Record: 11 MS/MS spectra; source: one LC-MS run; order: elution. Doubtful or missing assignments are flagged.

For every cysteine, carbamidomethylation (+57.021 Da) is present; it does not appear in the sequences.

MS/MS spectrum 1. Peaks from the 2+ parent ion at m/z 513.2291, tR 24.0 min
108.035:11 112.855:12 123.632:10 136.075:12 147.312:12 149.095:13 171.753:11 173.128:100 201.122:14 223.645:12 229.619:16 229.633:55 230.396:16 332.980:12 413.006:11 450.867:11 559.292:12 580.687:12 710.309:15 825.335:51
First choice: SIDQDYER
ID confidence: fairly high
Competing matches: n/a
Error: -2.4 ppm
Intensity explained: 46%
Bond coverage: 2 of 7
Order taken from the database: S1-I2, Q4-R8
Ions assigned:
- 136.075: imm. Y
- 173.128: a2+
- 201.122: b2+
- 710.309: y5+
- 825.335: y6+

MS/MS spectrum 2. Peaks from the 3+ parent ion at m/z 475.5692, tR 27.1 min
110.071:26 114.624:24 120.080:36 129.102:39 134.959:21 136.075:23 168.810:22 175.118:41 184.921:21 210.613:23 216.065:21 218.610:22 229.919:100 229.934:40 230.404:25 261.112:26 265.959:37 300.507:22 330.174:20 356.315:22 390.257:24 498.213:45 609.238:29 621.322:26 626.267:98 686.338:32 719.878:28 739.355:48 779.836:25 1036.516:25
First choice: SQKENVLQYCR
ID confidence: fairly high
Competing matches: n/a
Error: -1.4 ppm
Intensity explained: 32%
Bond coverage: 4 of 10
Order taken from the database: S1-V6, Y9-C10
Ions assigned:
- 136.075: imm. Y
- 175.118: y1+
- 498.213: y3+
- 609.238: y4-NH3+
- 626.267: y4+
- 686.338: b6+
- 739.355: y5+

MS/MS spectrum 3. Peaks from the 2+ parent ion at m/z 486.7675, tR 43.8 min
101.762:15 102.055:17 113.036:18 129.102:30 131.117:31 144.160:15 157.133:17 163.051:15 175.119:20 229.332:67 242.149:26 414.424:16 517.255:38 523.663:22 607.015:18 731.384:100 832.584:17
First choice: IQTLPNMR
ID confidence: fairly high
Competing matches: n/a
Error: -1.8 ppm
Intensity explained: 38%
Bond coverage: 3 of 7
Order taken from the database: I1-Q2, T3-L4, P5-M7
Ions assigned:
- 175.119: y1+
- 242.149: b2+
- 517.255: y4+
- 731.384: y6+

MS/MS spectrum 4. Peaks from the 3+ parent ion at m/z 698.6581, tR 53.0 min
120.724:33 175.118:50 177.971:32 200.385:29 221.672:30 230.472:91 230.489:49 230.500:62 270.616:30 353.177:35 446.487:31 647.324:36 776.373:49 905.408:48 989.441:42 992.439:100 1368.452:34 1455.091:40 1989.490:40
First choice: SDLKQTSDNLSEECQLAR
ID confidence: fairly high
Competing matches: n/a
Error: -8.1 ppm
Intensity explained: 38%
Bond coverage: 6 of 17
Order taken from the database: S1-N9, C14-A17
Ions assigned:
- 175.118: y1+
- 647.324: y5+
- 776.373: y6+
- 905.408: y7+
- 989.441: b9+
- 992.439: y8+

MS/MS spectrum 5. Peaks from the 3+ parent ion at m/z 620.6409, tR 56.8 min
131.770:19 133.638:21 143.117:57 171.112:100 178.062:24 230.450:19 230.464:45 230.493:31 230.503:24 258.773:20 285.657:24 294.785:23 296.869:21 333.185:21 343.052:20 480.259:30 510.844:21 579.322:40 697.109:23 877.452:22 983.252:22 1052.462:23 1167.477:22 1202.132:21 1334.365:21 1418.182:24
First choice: AVTPPVKDDNEDVFSAR
ID confidence: fairly high
Competing matches: n/a
Error: -2.8 ppm
Intensity explained: 40%
Bond coverage: 6 of 16
Order taken from the database: A1-V2, T3-K7, D9-D12, S15-R17
Ions assigned:
- 143.117: a2+
- 171.112: b2+
- 333.185: y3+
- 480.259: y4+
- 579.322: y5+
- 1052.462: y9+
- 1167.477: y10+

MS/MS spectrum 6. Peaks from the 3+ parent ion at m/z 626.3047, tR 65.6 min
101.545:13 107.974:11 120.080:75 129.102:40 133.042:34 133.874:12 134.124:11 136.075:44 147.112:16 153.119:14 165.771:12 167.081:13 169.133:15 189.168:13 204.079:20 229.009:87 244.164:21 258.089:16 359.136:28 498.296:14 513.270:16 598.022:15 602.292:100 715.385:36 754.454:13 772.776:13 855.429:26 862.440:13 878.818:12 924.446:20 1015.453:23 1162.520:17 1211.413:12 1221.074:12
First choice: LARGDLNDCFIPCTPK
ID confidence: fairly high
Competing matches: n/a
Error: -2.6 ppm
Intensity explained: 51%
Bond coverage: 7 of 15
Order taken from the database: L1-D5, L6-D8, P12-T14
Ions assigned:
- 120.080: imm. F
- 129.102: y1-H2O+
- 133.042: imm. C(cam)
- 147.112: y1+
- 244.164: y2+
- 258.089: internal PC
- 359.136: internal PCT
- 513.270: b5+
- 602.292: y5+
- 855.429: b8+
- 862.440: y7+
- 1015.453: b9+
- 1162.520: b10+

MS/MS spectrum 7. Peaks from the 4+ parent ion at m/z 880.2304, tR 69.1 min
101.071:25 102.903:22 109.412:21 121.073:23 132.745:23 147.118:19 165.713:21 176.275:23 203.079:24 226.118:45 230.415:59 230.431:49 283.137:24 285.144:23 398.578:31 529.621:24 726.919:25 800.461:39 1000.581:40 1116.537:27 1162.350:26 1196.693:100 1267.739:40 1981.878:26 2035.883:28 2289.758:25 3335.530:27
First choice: VTGPQATTGTPLVTMRPASQAGKAPVTVTSLPAGVR
ID confidence: low
Competing matches: n/a
Ions assigned:
- 101.071: imm. Q
- 226.118: internal PAG
- 283.137: internal GPQ
- 726.919: y15++
- 800.461: y8+
- 1000.581: y10+
- 1196.693: y12+
- 1267.739: y13+

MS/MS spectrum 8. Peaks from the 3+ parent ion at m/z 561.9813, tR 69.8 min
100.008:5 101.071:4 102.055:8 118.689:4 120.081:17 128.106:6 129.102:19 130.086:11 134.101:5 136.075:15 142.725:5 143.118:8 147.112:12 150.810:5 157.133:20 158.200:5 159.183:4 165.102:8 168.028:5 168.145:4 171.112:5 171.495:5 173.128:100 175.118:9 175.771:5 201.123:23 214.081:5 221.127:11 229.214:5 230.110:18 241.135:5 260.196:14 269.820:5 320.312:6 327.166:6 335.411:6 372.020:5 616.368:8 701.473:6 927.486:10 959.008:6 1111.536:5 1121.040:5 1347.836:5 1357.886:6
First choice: SILSGSVLSHSNLEIK
ID confidence: fairly high
Competing matches: n/a
Error: +1.1 ppm
Intensity explained: 45%
Bond coverage: 5 of 15
Order taken from the database: S1-I2, L3-L8, S9-S11, N12-E14
Ions assigned:
- 102.055: imm. E
- 129.102: y1-H2O+
- 130.086: y1-NH3+
- 147.112: y1+
- 173.128: a2+
- 201.123: b2+
- 260.196: y2+
- 616.368: y5+
- 927.486: y8+

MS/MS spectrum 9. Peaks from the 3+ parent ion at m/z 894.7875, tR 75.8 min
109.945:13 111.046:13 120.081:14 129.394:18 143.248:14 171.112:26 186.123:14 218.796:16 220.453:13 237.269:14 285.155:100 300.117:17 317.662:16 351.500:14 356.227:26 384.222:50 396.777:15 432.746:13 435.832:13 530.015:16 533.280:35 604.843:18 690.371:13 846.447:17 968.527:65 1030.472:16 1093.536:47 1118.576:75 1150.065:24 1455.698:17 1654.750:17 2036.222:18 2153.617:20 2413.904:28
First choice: GLNVIGASDQSPLQSPSNLRDNPFR
ID confidence: fairly high
Competing matches: n/a
Error: -4.3 ppm
Intensity explained: 47%
Bond coverage: 6 of 24
Order taken from the database: G1-L2, G6-P16, S17-D21, N22-R25
Ions assigned:
- 120.081: imm. F
- 171.112: b2+
- 285.155: b3+
- 356.227: a4+
- 384.222: b4+
- 533.280: y4+
- 1093.536: y20++
- 1118.576: y9+
- 1150.065: y21++

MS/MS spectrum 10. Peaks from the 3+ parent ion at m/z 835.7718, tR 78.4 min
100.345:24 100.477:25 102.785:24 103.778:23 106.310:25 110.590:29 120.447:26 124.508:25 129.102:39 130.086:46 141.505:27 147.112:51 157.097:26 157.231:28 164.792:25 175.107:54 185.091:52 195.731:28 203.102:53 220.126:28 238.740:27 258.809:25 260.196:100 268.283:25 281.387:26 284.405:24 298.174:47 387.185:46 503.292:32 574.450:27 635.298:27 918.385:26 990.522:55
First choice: TTTTLIEPIRLGGISSTEEMDLK
ID confidence: low
Competing matches: n/a
Ions assigned:
- 129.102: y1-H2O+
- 130.086: y1-NH3+
- 147.112: y1+
- 175.107: a2+
- 185.091: b2-H2O+
- 203.102: b2+
- 260.196: y2+
- 387.185: b4-H2O+
- 635.298: y5+

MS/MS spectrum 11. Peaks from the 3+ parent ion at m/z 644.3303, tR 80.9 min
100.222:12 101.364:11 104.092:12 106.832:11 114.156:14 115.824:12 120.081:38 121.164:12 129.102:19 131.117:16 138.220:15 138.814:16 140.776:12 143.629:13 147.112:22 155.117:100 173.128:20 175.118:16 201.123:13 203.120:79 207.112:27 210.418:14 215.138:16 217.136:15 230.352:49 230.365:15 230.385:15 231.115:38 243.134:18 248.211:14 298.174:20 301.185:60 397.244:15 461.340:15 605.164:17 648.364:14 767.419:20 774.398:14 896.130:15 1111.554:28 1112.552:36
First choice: VMLESFIDTQKFSVMR
ID confidence: fairly high
Competing matches: n/a
Error: -0.1 ppm
Intensity explained: 19%
Bond coverage: 4 of 15
Order taken from the database: V1-M2, L3-I7, D8-Q10, K11-M15
Ions assigned:
- 120.081: imm. F
- 175.118: y1+
- 231.115: b2+
- 767.419: y6+
- 1111.554: y9+
- 1112.552: y9+ M+1

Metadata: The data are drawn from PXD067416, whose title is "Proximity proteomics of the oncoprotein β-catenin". Sample species: Homo sapiens. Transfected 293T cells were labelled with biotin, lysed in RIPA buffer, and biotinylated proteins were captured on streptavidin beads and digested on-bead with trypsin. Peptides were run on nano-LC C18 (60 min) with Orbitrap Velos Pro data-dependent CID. The proteins had been digested by trypsin. These are HCD spectra acquired on LTQ Orbitrap Velos.